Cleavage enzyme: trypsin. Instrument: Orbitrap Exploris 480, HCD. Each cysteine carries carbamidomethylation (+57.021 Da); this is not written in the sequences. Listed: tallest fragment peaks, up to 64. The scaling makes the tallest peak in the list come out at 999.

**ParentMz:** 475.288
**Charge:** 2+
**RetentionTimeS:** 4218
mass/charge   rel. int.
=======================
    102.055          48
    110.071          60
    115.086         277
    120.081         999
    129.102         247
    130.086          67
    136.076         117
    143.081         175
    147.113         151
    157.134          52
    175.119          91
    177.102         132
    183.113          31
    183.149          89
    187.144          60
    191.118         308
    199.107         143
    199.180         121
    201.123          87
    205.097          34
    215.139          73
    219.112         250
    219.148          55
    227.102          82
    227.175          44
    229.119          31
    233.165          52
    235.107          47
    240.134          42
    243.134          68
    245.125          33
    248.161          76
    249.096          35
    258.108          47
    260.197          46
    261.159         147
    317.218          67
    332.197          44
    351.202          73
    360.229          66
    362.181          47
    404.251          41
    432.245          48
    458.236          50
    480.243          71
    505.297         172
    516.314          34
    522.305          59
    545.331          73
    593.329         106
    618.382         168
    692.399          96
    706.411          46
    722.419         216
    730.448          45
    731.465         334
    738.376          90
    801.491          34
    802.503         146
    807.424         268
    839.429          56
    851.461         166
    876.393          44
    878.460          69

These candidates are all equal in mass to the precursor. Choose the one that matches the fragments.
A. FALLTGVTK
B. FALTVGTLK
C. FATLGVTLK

Pick A, FALLTGVTK. Matched b and y ion counts: 9 for A, 7 for B and 5 for C.

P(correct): 0.99
Explained peaks:
- 120.081: imm. F
- 129.102: y1-H2O
- 130.086: y1-NH3
- 147.113: y1
- 191.118: a2
- 219.112: b2
- 248.161: y2
- 332.197: b3
- 404.251: y4
- 505.297: y5
- 618.382: y6
- 731.465: y7
- 802.503: y8